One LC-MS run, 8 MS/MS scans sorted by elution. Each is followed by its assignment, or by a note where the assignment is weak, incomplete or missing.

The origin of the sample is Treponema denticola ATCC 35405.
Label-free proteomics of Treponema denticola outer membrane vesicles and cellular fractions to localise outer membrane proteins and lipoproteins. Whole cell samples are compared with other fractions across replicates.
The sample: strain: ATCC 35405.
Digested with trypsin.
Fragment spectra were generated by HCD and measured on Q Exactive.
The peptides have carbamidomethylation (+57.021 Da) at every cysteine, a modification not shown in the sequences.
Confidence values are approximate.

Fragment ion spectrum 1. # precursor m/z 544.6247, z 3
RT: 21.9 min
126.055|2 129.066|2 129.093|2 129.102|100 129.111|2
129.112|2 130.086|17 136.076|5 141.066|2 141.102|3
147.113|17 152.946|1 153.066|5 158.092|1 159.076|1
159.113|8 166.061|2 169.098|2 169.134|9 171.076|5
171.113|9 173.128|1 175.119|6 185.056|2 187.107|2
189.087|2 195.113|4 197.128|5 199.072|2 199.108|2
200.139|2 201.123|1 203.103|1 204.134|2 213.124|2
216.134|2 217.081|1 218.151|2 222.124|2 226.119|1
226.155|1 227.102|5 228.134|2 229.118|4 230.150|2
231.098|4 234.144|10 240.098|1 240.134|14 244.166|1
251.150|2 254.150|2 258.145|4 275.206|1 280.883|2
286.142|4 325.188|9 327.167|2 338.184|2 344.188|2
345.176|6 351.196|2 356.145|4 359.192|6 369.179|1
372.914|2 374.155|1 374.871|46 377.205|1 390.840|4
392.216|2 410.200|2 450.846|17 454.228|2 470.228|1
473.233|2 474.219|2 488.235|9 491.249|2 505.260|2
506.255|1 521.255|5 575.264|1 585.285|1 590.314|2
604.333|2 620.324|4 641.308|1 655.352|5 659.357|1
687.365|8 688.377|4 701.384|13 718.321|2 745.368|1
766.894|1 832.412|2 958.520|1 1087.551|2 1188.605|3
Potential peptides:
1. VSEKTEEKPVQE(me)SK (prob. 85%)
2. other (prob. 15%)
Precursor error: +6.7 ppm | Residues whose order the peaks leave open: E3-K4, E7-K8
Identified fragments: y1-H2O = 129.102, y1 = 147.113, y1-NH3 = 130.086, y6 = 701.384, y2 = 234.144, internal PVQ = 325.188, y4-NH3 = 488.235, a2 = 159.113, internal SEK = 345.176, y3-H2O = 359.192, y10 = 1188.605, y4 = 505.260, b2-H2O = 169.098, y2-H2O = 216.134, b2 = 187.107, y6²⁺ = 351.196, internal SEK-H2O = 327.167, y9 = 1087.551, y5 = 604.333, y8 = 958.520, y3 = 377.205, b9-NH3²⁺ = 506.255, y13²⁺ = 766.894

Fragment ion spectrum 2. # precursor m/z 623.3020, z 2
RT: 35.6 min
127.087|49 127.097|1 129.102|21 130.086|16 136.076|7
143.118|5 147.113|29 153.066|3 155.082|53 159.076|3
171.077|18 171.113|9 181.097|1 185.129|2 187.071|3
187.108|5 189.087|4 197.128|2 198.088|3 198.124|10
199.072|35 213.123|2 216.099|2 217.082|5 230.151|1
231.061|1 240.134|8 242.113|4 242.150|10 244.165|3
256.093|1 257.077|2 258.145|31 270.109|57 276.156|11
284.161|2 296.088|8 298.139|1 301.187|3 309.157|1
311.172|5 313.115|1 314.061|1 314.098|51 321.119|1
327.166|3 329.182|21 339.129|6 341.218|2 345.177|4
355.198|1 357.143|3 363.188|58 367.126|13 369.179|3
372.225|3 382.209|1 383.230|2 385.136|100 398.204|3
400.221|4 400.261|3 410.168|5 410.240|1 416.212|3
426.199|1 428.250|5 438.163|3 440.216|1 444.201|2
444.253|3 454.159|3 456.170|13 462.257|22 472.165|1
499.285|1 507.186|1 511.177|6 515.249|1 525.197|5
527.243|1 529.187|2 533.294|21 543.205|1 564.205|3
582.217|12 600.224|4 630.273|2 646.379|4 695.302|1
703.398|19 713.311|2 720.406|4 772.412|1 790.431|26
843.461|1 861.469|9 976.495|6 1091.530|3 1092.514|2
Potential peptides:
1. (+26)-AGDDASGLAVSEK (prob. 90%)
Precursor error: +0.8 ppm | Residues whose order the peaks leave open: A1-G2
Identified fragments: b4 = 385.136, y3 = 363.188, b3 = 270.109, b2 = 155.082, a2 = 127.087, internal SE-H2O = 199.072, y2-H2O = 258.145, y1 = 147.113, y8 = 790.431, y4 = 462.257, internal ASGL = 329.182, y5 = 533.294, y1-H2O = 129.102, y7 = 703.398, y1-NH3 = 130.086, b5 = 456.170, b4-H2O = 367.126, b7-H2O = 582.217, y2 = 276.156, internal GLA = 242.150, internal GL = 171.113, y9 = 861.469, y10 = 976.495, internal VS = 187.108, internal GL-CO = 143.118, internal SE = 217.082, b6-H2O = 525.197, y6 = 646.379, b7 = 600.224, y3-H2O = 345.177, internal SE-CO = 189.087, a3 = 242.113, y11 = 1091.530, internal AS = 159.076, internal ASG-H2O = 198.088, internal DA = 187.071, b5-H2O = 438.163, a4 = 357.143, internal ASG = 216.099, b8 = 713.311, internal GLAV = 341.218, internal LA = 185.129, b6 = 543.205, internal DD = 231.061, b8-H2O = 695.302, y9-H2O = 843.461

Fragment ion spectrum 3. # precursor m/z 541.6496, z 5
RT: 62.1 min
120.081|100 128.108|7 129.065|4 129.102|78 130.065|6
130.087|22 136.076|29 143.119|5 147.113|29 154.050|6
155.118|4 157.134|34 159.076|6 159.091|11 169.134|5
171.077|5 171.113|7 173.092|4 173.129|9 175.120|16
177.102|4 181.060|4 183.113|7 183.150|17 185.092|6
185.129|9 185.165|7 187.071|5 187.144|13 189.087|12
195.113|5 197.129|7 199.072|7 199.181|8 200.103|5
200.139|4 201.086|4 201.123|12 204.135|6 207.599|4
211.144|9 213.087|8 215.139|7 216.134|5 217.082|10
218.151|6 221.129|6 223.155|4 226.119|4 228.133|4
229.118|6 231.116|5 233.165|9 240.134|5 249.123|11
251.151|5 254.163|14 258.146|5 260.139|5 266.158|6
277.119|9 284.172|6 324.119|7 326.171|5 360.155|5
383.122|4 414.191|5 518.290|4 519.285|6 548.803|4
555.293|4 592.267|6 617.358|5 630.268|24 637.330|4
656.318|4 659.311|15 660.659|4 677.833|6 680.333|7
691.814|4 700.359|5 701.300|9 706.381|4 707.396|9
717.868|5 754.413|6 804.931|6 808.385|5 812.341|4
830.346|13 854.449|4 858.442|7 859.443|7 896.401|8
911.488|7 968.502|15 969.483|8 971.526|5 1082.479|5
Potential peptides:
1. RPCTDAEFETIAQTWSEHCVHK picked at isotope +2 (prob. 99%)
Residues whose order the peaks leave open: R1-P2, T4-D5, F8-I11, A12-Q13, S16-E17, H18-V20
Identified fragments: F immonium = 120.081, y1-H2O = 129.102, y1 = 147.113, b5 = 630.268, y1-NH3 = 130.087, b2 = 254.163, b7 = 830.346, W immonium = 159.091, b6 = 701.300, y7 = 896.401, y5 = 680.333, y2 = 284.172, y9²⁺ = 592.267, y8 = 1082.479, b3 = 414.191, y11²⁺ = 691.814, b3²⁺ = 207.599, b7-H2O = 812.341

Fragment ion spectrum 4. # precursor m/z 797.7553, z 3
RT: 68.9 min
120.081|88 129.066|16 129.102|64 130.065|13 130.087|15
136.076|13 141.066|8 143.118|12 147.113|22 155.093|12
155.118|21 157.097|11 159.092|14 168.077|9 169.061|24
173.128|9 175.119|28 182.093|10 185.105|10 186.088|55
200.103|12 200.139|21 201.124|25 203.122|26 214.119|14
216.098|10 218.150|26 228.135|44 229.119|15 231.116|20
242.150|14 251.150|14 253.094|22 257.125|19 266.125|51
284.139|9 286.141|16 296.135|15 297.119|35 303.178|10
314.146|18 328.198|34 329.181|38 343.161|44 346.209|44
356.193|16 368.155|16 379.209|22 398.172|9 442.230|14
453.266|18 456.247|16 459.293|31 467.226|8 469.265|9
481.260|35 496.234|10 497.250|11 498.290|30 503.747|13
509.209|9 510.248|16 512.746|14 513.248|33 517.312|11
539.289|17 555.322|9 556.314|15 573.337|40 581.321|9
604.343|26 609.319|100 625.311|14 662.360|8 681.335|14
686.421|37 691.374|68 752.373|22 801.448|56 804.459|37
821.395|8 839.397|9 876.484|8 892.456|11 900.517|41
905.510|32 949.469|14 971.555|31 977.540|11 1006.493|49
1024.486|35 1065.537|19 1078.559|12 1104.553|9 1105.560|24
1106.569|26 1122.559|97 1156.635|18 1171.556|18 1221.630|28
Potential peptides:
1. VMIHQPWGGVQGQAVDINIQAK picked at isotope +2 (prob. 98%)
Residues whose order the peaks leave open: V1-M2, I3-H4, P6-W7, G12-Q13
Identified fragments: b5 = 609.319, y1-H2O = 129.102, y7 = 801.448, b9 = 1006.493, internal DIN = 343.161, y3 = 346.209, y8 = 900.517, y5 = 573.337, y3-NH3 = 329.181, y6 = 686.421, b4 = 481.260, y3-H2O = 328.198, y9 = 971.555, y4 = 459.293, b10 iso1 = 1106.569, a2 = 203.122, y2 = 218.150, y2-NH3 = 201.124, b10 = 1105.560, internal IHQ = 379.209, y1 = 147.113, y2-H2O = 200.139, b2 = 231.116, internal GQA = 257.125, a4 = 453.266, y11 = 1156.635, internal QGQ = 314.146, internal MIHQ = 510.248, internal DINI = 456.247, internal AVD = 286.141, internal NIQ = 356.193, y1-NH3 = 130.087, y5-NH3 = 556.314, W immonium = 159.092, internal VDIN = 442.230, internal GGV = 214.119, internal PWGGVQ = 625.311, b8 = 949.469, b9²⁺ = 503.747, b7 = 892.456, internal PWGGV = 497.250, a5 = 581.321

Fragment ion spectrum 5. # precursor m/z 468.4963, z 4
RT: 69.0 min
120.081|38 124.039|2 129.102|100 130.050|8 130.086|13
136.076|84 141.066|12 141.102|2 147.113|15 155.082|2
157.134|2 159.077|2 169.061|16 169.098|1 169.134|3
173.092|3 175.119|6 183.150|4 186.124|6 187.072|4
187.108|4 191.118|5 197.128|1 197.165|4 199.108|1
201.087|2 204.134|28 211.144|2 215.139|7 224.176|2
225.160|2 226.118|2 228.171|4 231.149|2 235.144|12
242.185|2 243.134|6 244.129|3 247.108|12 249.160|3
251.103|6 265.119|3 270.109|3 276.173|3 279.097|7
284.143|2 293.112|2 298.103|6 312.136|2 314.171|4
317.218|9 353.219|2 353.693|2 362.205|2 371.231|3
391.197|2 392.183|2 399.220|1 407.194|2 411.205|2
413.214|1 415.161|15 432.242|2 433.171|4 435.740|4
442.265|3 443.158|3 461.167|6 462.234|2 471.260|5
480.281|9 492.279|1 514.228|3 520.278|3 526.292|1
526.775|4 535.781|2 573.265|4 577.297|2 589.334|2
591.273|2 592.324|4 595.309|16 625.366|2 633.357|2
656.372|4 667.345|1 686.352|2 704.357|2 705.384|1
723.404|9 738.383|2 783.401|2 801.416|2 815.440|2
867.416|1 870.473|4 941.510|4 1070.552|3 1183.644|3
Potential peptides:
1. EGE(-h2o)YVKLEAFKDYLGK (prob. 80%)
2. E(-h2o)GEYVKLEAFKDYLGK (prob. 5%)
3. other (prob. 15%)
Identified fragments under the best match: y1-H2O = 129.102, Y immonium = 136.076, F immonium = 120.081, y2 = 204.134, y5 = 595.309, b2-H2O = 169.061, y1 = 147.113, y1-NH3 = 130.086, y6 = 723.404, y3 = 317.218, y4 = 480.281, internal LE-CO = 215.139, internal DY = 279.097, internal LE = 243.134, y2-H2O = 186.124, b3 = 298.103, internal DY-CO = 251.103, b4 = 461.167, y8²⁺ = 471.260, y7 = 870.473, y8 = 941.510, internal VK = 228.171, y9-H2O²⁺ = 526.775, y10²⁺ = 592.324, y2-NH3 = 187.108, internal LEA = 314.171, a4 = 433.171, b2 = 187.072, y11²⁺ = 656.372, y7²⁺ = 435.740, internal FK = 276.173, a3 = 270.109, y9 = 1070.552, internal KD = 244.129, internal EA-CO = 173.092, internal KDYL = 520.278, internal KLE = 371.231, internal KLEA = 442.265, b4-H2O = 443.158, y10 = 1183.644, y9²⁺ = 535.781, a2 = 159.077, y5-H2O = 577.297, internal DYL = 392.183, internal AFKD = 462.234, y6²⁺ = 362.205, internal EA = 201.087, b7 = 801.416, internal KL = 242.185, b7-H2O = 783.401, internal FKD = 391.197, internal KDY = 407.194, y6-NH3²⁺ = 353.693, internal KLE-H2O = 353.219

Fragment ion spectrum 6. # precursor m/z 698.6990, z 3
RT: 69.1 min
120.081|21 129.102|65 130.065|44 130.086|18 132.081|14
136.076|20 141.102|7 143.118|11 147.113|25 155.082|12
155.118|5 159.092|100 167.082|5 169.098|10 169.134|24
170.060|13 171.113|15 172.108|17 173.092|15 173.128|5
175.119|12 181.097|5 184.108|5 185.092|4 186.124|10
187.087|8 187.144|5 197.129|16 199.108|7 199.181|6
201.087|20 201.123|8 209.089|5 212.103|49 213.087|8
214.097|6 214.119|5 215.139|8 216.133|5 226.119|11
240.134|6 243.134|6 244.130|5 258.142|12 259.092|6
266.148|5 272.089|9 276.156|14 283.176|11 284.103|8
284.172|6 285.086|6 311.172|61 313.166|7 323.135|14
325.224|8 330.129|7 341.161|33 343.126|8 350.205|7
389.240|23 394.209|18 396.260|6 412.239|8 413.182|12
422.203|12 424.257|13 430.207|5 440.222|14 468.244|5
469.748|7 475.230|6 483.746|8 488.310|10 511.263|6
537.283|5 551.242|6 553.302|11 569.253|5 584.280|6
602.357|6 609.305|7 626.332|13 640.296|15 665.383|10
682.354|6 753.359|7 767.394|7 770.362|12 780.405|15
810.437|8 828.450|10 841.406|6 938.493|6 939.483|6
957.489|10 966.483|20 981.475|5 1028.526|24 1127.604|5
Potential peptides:
1. WDKPVPGWVAEEPNVIEK picked at isotope +1 (prob. 99%)
Residues whose order the peaks leave open: W1-K3, P4-V5, P6-G7
Identified fragments: W immonium = 159.092, y1-H2O = 129.102, internal PNV = 311.172, internal PGW = 341.161, y1 = 147.113, y9 = 1028.526, y3 = 389.240, b8 = 966.483, y1-NH3 = 130.086, b7 = 780.405, y2 = 276.156, internal PNVI = 424.257, b5 = 626.332, y2-H2O = 258.142, b3-NH3 = 413.182, internal PNVIE = 553.302, y7 = 828.450, y8 = 957.489, y4 = 488.310, internal KPV = 325.224, b8²⁺ = 483.746, y7-H2O = 810.437, b2-H2O = 284.103, b5-NH3 = 609.305, internal AEE = 330.129, y6²⁺ = 350.205, y8-H2O = 939.483, b8-NH3²⁺ = 475.230, a8 = 938.493, y5 = 602.357, internal PVPGW = 537.283, b3 = 430.207, y10 = 1127.604

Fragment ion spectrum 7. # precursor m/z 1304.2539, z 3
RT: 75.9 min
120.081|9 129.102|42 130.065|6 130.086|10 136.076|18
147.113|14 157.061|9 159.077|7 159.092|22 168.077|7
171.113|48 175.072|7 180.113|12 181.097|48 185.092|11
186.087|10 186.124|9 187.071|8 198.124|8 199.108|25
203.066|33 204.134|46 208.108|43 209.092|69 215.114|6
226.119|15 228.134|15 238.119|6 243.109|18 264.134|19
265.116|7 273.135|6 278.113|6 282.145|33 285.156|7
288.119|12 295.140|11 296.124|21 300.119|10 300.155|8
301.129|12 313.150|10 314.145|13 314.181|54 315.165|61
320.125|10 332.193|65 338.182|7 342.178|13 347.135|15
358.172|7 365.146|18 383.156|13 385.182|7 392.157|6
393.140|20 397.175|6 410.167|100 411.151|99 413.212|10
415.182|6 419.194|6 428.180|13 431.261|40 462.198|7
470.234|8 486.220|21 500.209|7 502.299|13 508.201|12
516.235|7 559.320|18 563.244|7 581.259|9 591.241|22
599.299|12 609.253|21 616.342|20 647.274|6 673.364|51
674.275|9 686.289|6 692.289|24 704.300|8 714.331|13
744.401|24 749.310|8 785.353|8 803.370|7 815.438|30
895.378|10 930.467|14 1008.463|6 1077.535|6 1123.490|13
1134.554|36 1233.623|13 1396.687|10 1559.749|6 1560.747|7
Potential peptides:
1. QPSDPTTGEIDMTSMNWNDKTYYVGFDAAGGGAVQGK picked at isotope +2 (prob. 90%)
Residues whose order the peaks leave open: Q1-P2, P5-T21
Identified fragments: b4-H2O = 410.167, b4-NH3 = 411.151, b2-NH3 = 209.092, y3 = 332.193, y3-NH3 = 315.165, y3-H2O = 314.181, y8 = 673.364, internal PT-H2O = 181.097, internal AV = 171.113, y2 = 204.134, b2-H2O = 208.108, y1-H2O = 129.102, y4 = 431.261, y13 = 1134.554, internal PTT-H2O = 282.145, internal SD = 203.066, y10 = 815.438, internal PT = 199.108, y9 = 744.401, W immonium = 159.092, b3-NH3 = 296.124, internal PTTGE = 486.220, b6-NH3 = 609.253, y7 = 616.342, Y immonium = 136.076, internal AGGG = 243.109, y6 = 559.320, b2 = 226.119, internal VQ = 228.134, y11 = 930.467, y1 = 147.113, y14 = 1233.623, y5 = 502.299, b4 = 428.180, b11-H2O = 1123.490, internal NW = 301.129, b5-NH3 = 508.201, internal TGE = 288.119, internal PS = 185.092, b3-H2O = 295.140, y15 = 1396.687, internal PSD = 300.119, b9-H2O = 895.378, y1-NH3 = 130.086, b3 = 313.150, internal QG = 186.087, internal GFD = 320.125, y2-H2O = 186.124, F immonium = 120.081, a2 = 198.124, internal PTT = 300.155, internal GE = 187.071, a3 = 285.156, internal SD-CO = 175.072, internal NDK = 358.172, y16 iso1 = 1560.747, internal TG = 159.077, internal DPTT = 415.182, internal NW-CO = 273.135, b10-H2O = 1008.463, internal PSDP = 397.175, y12 = 1077.535, y16 = 1559.749, internal VGFD = 419.194

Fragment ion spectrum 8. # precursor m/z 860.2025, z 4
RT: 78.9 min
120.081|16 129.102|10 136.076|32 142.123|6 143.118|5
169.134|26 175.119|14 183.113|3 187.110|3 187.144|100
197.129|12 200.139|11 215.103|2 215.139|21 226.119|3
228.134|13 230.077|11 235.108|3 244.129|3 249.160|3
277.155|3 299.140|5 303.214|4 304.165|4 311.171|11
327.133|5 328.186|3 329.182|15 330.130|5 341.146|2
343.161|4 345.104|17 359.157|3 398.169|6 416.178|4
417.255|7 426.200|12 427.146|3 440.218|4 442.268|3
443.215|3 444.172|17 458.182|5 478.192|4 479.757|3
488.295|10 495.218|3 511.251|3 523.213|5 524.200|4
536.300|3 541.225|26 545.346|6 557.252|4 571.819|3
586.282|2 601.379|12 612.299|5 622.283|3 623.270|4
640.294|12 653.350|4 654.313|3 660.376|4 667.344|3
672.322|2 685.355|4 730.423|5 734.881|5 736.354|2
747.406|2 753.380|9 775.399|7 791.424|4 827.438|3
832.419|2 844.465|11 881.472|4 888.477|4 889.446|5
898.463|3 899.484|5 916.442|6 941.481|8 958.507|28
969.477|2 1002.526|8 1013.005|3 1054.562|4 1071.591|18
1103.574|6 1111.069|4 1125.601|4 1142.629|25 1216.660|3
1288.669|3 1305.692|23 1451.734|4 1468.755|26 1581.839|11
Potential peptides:
1. TINLDDKVFGLPVNDDVIYYAINNELANKR picked at isotope +1 (prob. 99%)
Residues whose order the peaks leave open: T1-I2, K7-V8, F9-G10, P12-V13, N14-D15, D16-V17
Identified fragments: a2 = 187.144, Y immonium = 136.076, y8 = 958.507, y12 = 1468.755, internal PVNDD = 541.225, y10 = 1142.629, y11 = 1305.692, b2 = 215.139, y9 = 1071.591, internal VNDD = 444.172, internal NDD = 345.104, F immonium = 120.081, b3 = 329.182, y1 = 175.119, internal IN = 228.134, internal PVNDDV = 640.294, internal PVND = 426.200, b2-H2O = 197.129, y5 = 601.379, y13 = 1581.839, y7 = 844.465, internal IN-CO = 200.139, b3-H2O = 311.171, internal ND = 230.077, y4 = 488.295, y8-NH3 = 941.481, y3 = 417.255, internal YYA = 398.169, b10 = 1103.574, y6 = 730.423, internal DDV = 330.130, y12²⁺ = 734.881, b8 = 899.484, internal YY = 327.133, internal YY-CO = 299.140, y11²⁺ = 653.350, b8-H2O = 881.472, y2 = 303.214, internal VFG = 304.165, internal NLD = 343.161, y9-NH3 = 1054.562, y10-NH3 = 1125.601, internal IYY = 440.218, y19²⁺ = 1111.069, y13²⁺ = 791.424, y12-NH3 = 1451.734, internal IY = 277.155, y11-NH3 = 1288.669, internal IY-CO = 249.160, b11 = 1216.660, y9²⁺ = 536.300, internal YA = 235.108, y10²⁺ = 571.819, internal DVI = 328.186, y17²⁺ = 1013.005, b4 = 442.268, y8²⁺ = 479.757, internal DDVI = 443.215, internal DDK = 359.157, y15²⁺ = 898.463, y7-NH3 = 827.438, b6-H2O = 654.313, internal DK = 244.129, b6 = 672.322, internal DV = 215.103